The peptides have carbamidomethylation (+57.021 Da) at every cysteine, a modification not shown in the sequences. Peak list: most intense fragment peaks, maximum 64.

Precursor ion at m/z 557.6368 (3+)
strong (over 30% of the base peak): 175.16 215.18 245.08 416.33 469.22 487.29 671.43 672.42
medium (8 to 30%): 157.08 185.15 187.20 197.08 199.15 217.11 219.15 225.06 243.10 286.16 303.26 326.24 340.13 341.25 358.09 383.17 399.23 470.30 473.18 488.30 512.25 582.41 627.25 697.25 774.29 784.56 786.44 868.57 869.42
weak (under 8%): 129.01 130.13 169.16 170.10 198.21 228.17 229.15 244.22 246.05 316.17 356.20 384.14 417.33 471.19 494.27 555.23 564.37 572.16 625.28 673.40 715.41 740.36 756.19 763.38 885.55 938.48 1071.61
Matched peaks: 175.16 y1, 303.26 y2, 416.33 y3, 671.43 y6, 784.56 y7, 885.55 y8, 1071.61 y10, 243.10 b2, 715.41 b6, 786.44 b7, 157.08 y1-H2O, 286.16 y2-NH3, 399.23 y3-NH3, 868.57 y8-NH3, 340.13 b3-H2O, 469.22 b4-H2O, 582.41 b5-H2O, 697.25 b6-H2O, 869.42 b8-H2O, 215.18 a2, 487.29 y4 or b4, 417.33 y3 iso1, 672.42 y6 iso1
Interpretation: EIDELDATIIAAIQR
Estimated probability: 99%
Alternative assignments: none found
Mods: none | Formula: C72H123N19O26 | Theoretical neutral mass: 1669.8887 Da | Bond coverage: 9 of 14 | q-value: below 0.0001 | Protein match: Intracellular chorismate mutase (MSMEG_5536, A0R3N5) | Position in protein: 33-47 | Species: Mycolicibacterium smegmatis | Neutral mass: 1669.889 Da | Order taken from the database: E1-I2, D3-L5, I10-A12

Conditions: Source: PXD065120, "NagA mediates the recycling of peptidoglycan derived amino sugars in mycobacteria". The sample is from Mycolicibacterium smegmatis. Recorded for this sample: material: whole cells; medium: Middlebrook 7H9; time: mid-exponential phase (OD600 0.8); genotype: nagA deletion mutant. Enzyme: trypsin. MS/MS acquired on Orbitrap Fusion. Fragments were measured at unit resolution, so match them within 0.5 m/z.